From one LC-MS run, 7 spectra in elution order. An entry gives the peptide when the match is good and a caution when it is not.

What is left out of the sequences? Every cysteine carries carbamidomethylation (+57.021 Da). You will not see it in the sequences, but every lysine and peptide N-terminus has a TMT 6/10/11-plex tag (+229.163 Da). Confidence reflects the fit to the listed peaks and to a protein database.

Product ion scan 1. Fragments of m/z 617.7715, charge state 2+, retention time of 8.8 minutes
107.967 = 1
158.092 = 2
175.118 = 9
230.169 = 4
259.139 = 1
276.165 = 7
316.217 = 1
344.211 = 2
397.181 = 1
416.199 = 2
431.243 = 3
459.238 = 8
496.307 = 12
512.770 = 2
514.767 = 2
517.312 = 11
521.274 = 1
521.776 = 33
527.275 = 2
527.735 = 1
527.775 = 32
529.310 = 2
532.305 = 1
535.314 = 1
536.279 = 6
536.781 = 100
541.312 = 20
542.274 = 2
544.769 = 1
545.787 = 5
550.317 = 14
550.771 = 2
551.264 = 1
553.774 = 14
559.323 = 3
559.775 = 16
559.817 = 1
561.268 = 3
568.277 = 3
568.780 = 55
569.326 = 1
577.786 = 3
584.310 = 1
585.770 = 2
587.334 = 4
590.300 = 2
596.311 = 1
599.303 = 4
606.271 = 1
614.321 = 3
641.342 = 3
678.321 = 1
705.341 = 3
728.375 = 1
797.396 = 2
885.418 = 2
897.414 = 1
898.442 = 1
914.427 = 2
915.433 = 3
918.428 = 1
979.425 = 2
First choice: NDM(+15.99)VSS(+79.97)TR, tentative; or NDM(+15.99)VS(+79.97)STR, tentative
Localization is not certain.
Source protein: Riboflavin biosynthesis protein (CA_C1806, Q97I47) | Taxon: Clostridium acetobutylicum
Interpreted peaks, taking the likeliest candidate: parent-H3PO4++ at 568.780; y1 at 175.118; b2 at 459.238; y2 at 276.165; intact tag at 230.169; a2 at 431.243; b4-CH4SO at 641.342; b4 at 705.341; parent-CH4SO++ at 585.770; b3-CH4SO at 542.274; y1-NH3 at 158.092; b1 at 344.211; a1 at 316.217; b3 at 606.271; y7-H3PO4++ at 397.181; b5-CH4SO at 728.375; y2-NH3 at 259.139; y6-H3PO4 at 678.321

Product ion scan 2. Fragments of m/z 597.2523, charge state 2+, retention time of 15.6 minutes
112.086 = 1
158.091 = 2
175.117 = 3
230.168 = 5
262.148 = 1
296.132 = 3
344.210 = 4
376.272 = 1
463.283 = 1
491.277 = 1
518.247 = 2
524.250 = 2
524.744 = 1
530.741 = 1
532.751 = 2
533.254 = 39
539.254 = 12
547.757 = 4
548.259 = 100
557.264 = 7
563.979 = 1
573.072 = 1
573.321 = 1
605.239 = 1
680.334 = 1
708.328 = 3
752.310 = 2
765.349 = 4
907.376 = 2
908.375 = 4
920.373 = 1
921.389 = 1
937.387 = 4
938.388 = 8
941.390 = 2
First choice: NFGCGS(+79.97)SR, good; or NFGCGSS(+79.97)R, speculative
Localization is not certain.
Source protein: 3-isopropylmalate dehydratase small subunit (leuD, Q97EE1) | Taxon: Clostridium acetobutylicum | Residues whose order the peaks leave open: G3-C4
Interpreted peaks, taking the likeliest candidate: parent-H3PO4++ at 548.259; intact tag at 230.168; b5 at 765.349; b1 at 344.210; y1 at 175.117; b4 at 708.328; y1-NH3 at 158.091; y7-H3PO4 at 752.310; imm(R-NH3) at 112.086; b2 at 491.277; y2 at 262.148; a2 at 463.283; a4 at 680.334; y6-H3PO4 at 605.239

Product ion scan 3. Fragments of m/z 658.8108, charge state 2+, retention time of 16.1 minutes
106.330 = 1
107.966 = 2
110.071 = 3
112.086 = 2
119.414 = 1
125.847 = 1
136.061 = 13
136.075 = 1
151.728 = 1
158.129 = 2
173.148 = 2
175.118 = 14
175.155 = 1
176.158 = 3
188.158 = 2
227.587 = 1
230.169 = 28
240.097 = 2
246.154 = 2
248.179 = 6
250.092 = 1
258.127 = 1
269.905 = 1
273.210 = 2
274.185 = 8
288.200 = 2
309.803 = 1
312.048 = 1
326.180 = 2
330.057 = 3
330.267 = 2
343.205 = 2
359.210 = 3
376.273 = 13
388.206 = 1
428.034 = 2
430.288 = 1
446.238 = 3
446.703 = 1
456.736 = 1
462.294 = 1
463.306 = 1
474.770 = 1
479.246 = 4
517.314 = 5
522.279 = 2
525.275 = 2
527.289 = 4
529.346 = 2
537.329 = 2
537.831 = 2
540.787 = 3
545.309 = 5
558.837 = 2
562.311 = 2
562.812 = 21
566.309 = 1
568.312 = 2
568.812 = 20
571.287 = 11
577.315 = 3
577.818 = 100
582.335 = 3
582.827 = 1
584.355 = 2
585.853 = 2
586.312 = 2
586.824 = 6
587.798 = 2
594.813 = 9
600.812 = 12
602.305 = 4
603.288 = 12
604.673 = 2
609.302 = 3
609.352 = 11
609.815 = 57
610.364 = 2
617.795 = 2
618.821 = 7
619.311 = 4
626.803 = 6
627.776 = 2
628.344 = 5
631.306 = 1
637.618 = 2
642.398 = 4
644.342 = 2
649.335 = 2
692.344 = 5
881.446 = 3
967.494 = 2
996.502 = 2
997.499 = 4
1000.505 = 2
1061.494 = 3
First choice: ESVM(+15.99)PSS(+79.97)VR, fair; or ESVM(+15.99)PS(+79.97)SVR, speculative
Localization is not certain.
Source protein: Transketolase (tkt, Q97KH5) | Taxon: Clostridium acetobutylicum
Interpreted peaks, taking the likeliest candidate: parent-H3PO4++ at 609.815; intact tag at 230.169; y1 at 175.118; y2 at 274.185; parent-CH4SO++ at 626.803; b3 at 545.309; a3 at 517.314; b4-CH4SO at 628.344; b4 at 692.344; y5-H3PO4 at 527.289; b1 at 359.210; b2 at 446.238; imm(R-NH3) at 112.086; y3-H3PO4 at 343.205

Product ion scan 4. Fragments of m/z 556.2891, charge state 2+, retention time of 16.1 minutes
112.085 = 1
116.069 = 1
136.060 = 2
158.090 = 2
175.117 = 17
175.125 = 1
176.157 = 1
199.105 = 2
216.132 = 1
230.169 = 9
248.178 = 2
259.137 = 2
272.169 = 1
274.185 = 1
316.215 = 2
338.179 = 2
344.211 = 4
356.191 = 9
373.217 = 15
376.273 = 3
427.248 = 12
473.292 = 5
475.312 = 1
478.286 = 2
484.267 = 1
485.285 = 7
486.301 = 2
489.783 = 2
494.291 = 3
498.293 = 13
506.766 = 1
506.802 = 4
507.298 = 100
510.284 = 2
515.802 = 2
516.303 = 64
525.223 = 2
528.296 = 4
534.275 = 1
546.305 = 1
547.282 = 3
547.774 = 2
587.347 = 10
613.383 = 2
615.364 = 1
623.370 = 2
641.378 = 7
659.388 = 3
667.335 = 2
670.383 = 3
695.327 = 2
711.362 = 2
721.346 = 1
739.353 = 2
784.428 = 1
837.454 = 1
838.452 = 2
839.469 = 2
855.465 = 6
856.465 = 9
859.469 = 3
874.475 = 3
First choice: NT(+79.97)TIPTR, firm
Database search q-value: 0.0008 | Source protein: Chaperone protein DnaK (dnaK, P30721) | Taxon: Clostridium acetobutylicum | Residues whose order the peaks leave open: P5-T6
Interpreted peaks: parent-H3PO4++ at 507.298; y1 at 175.117; y3 at 373.217; b2-H3PO4 at 427.248; y5 at 587.347; intact tag at 230.169; y3-NH3 at 356.191; b4-H3PO4 at 641.378; b1 at 344.211; b3-H3PO4 at 528.296; y6-H3PO4 at 670.383; parent-H2O++ at 547.282; b4 at 739.353; y4 at 486.301; b2 at 525.223; parent-NH3++ at 547.774; y1-NH3 at 158.090; a1 at 316.215; y2-NH3 at 259.137; a4 at 711.362; internal PT at 199.105; b4-H2O at 721.346; imm(R-NH3) at 112.085

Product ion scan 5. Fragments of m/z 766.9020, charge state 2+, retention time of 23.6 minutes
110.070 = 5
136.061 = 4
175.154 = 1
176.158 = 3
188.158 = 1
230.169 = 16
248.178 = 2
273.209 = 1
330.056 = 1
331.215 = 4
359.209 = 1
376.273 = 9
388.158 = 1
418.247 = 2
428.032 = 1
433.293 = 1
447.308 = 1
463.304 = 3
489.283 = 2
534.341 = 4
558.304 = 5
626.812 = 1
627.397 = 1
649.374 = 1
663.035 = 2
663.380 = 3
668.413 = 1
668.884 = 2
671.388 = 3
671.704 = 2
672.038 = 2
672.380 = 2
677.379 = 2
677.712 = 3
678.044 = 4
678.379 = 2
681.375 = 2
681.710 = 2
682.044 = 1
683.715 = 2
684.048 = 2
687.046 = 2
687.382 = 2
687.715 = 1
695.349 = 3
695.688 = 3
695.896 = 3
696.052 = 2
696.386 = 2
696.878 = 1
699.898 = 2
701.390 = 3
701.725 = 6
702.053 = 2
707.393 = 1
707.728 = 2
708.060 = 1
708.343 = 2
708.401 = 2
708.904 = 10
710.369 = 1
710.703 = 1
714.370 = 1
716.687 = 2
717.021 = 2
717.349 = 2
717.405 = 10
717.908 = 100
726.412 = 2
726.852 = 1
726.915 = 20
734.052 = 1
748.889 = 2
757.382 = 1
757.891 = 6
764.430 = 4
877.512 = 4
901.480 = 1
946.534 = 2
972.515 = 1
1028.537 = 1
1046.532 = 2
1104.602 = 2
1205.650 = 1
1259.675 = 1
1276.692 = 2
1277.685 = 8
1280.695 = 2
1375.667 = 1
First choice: TSAS(+79.97)ITEASK, firm
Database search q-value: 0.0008 | Source protein: Protein shares with cyclomaltodextrin glucanotransferase C-terminal domain (CA_C2240, Q97GX5) | Taxon: Clostridium acetobutylicum | Residues whose order the peaks leave open: none
Interpreted peaks: parent-H3PO4++ at 717.908; intact tag at 230.169; y1 at 376.273; parent-H2O++ at 757.891; b4-H3PO4 at 558.304; y5 at 764.430; b1 at 331.215; y6 at 877.512; y3 at 534.341; b5-H3PO4 at 671.388; y2 at 463.304; y4 at 663.380; y9-H3PO4 at 1104.602; b2 at 418.247; b3 at 489.283; y7-H3PO4 at 946.534; b8-H3PO4 at 972.515; b7-H3PO4 at 901.480

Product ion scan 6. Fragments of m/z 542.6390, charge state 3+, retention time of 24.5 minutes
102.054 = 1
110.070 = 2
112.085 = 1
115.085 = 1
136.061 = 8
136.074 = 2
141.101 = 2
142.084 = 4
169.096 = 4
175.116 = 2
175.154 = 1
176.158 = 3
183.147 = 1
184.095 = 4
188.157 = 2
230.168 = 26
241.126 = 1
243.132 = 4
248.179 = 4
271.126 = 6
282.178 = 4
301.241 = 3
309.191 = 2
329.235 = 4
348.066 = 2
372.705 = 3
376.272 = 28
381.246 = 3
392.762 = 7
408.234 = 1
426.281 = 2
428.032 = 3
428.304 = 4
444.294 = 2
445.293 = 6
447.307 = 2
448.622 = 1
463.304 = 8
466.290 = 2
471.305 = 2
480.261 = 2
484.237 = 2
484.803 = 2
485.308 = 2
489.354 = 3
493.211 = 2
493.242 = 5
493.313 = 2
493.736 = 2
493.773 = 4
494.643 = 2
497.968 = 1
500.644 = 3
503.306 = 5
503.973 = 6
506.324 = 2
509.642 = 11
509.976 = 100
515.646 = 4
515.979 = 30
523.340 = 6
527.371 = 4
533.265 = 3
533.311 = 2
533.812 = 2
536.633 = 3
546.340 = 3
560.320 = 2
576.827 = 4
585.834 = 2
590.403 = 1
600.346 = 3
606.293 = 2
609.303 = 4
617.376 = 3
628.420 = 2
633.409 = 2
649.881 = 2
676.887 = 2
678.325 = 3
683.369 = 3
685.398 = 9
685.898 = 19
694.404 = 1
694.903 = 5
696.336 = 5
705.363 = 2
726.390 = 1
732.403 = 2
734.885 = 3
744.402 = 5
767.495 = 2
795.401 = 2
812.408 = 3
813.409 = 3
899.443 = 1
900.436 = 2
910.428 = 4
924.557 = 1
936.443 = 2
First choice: VVVTRPS(+79.97)DSK, good; or VVVTRPSDS(+79.97)K, speculative
Localization is not certain.
Source protein: Large ribosomal subunit protein uL6 (rplF, Q97EJ3) | Taxon: Clostridium acetobutylicum | Residues whose order the peaks leave open: P6-D8
Interpreted peaks, taking the likeliest candidate: parent-H3PO4+++ at 509.976; y1 at 376.272; intact tag at 230.168; y2 at 463.304; b5++ at 392.762; y2-H2O at 445.293; y5-H3PO4 at 744.402; b2 at 428.304; b9-H3PO4++ at 576.827; b3 at 527.371; b1 at 329.235; y9-H3PO4++ at 600.346; parent-H2O+++ at 536.633; a1 at 301.241; y5-H3PO4++ at 372.705; b5-NH3 at 767.495; b8-H3PO4++ M+1 at 533.812; b8-H3PO4++ at 533.311; b4 at 628.420; y3-H2O at 560.320; imm(R-NH3) at 112.085

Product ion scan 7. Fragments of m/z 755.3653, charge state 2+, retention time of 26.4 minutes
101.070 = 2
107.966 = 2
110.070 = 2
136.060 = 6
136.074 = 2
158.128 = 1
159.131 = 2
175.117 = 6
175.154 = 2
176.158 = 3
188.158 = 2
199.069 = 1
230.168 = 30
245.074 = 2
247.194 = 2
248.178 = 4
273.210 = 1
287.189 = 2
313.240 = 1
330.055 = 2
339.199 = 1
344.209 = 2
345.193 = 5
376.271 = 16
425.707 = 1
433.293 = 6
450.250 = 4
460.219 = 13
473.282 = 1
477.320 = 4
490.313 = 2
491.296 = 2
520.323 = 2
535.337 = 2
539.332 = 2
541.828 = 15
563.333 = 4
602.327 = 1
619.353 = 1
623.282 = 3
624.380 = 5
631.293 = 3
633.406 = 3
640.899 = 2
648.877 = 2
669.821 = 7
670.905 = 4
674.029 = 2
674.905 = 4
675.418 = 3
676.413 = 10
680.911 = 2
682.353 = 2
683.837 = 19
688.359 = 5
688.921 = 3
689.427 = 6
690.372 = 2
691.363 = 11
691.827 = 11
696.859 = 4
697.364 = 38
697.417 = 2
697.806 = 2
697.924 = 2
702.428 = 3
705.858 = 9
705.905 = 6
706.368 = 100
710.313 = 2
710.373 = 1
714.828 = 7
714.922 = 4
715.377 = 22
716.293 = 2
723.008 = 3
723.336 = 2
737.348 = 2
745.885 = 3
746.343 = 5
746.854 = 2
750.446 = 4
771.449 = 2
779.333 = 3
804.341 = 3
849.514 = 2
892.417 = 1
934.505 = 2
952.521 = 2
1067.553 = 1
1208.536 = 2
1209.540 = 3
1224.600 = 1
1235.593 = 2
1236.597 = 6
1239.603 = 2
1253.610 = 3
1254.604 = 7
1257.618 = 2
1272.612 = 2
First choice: DDYSS(+79.97)LSGK, good
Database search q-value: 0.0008 | Source protein: ATPase with chaperon activity, two ATP-binding domains, ClpC orthologs (CA_C0904, Q97KL3) | Taxon: Clostridium acetobutylicum | Residues whose order the peaks leave open: none
Interpreted peaks: parent-H3PO4++ at 706.368; intact tag at 230.168; y1 at 376.271; b2 at 460.219; y2 at 433.293; b1 at 345.193; b5-H3PO4 at 779.333; y4 at 633.406; b3 at 623.282; y5-H3PO4 at 702.428; y3 at 520.323; imm(Y) at 136.074; y7-H3PO4 at 952.521; b4 at 710.313; b6-H3PO4 at 892.417; y8-H3PO4 at 1067.553

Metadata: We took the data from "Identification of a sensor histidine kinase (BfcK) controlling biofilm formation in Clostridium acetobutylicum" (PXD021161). Biological source: Clostridium acetobutylicum. Conditions of this sample: medium: P2 fermentation medium. Digestion was done with trypsin. Instrument = Q Exactive; fragmentation = HCD.